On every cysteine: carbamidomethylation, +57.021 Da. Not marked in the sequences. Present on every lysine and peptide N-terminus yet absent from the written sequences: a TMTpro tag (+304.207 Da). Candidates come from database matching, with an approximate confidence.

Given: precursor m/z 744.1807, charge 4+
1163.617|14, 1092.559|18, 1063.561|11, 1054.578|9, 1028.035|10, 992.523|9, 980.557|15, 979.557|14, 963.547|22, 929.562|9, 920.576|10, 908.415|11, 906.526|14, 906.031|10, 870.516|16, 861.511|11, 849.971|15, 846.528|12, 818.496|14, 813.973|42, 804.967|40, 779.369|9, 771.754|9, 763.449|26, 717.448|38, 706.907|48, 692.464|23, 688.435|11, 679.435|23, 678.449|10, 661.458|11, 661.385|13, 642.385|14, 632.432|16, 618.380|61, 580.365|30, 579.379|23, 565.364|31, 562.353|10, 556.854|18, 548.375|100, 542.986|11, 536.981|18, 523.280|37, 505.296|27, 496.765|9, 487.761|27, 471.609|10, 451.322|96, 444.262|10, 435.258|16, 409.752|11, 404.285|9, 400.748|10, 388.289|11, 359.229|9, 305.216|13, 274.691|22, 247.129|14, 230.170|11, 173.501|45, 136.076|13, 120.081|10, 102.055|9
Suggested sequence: KFLDGNELTLADCNLLPK (0.99)
Modified residues: only the fixed ones
Chemical formula: C115[13C]21H224N26[15N]6O38S
Monoisotopic mass: 2972.6827 Da
Error: +3.7 ppm
Share of listed intensity explained: 40%
Bonds covered: 11 of 17
Protein's organism: Mus musculus
Order not shown by the fragments: K1-D4, G5-N6, C13-L15
Fragment annotation: {"102.055": "imm E", "120.081": "imm F", "274.691": "y2(2+)", "305.216": "intact tag", "451.322": "y1", "548.375": "y2", "556.854": "b4(2+)", "642.385": "b6(2+)", "661.458": "y3", "706.907": "b7(2+)", "763.449": "b8(2+)", "804.967": "b9-H2O(2+)", "813.973": "b9(2+)", "861.511": "b10-H2O(2+)", "870.516": "b10(2+)", "906.031": "b11(2+)", "906.526": "b11(2+) iso1", "963.547": "b12(2+)"}
Another precursor seems to contribute: EAIVTSEELGQDLEHVEVLQK (4+), giving b2 505.296, y2 579.379, b3 618.380, y3 692.464, b4 717.448, b5 818.496, y5 920.576, b8 1163.617

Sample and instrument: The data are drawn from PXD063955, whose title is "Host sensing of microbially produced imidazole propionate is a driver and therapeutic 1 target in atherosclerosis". Source species: Mus musculus. Digestion enzyme: trypsin. Instrument = Orbitrap Fusion; fragmentation = HCD.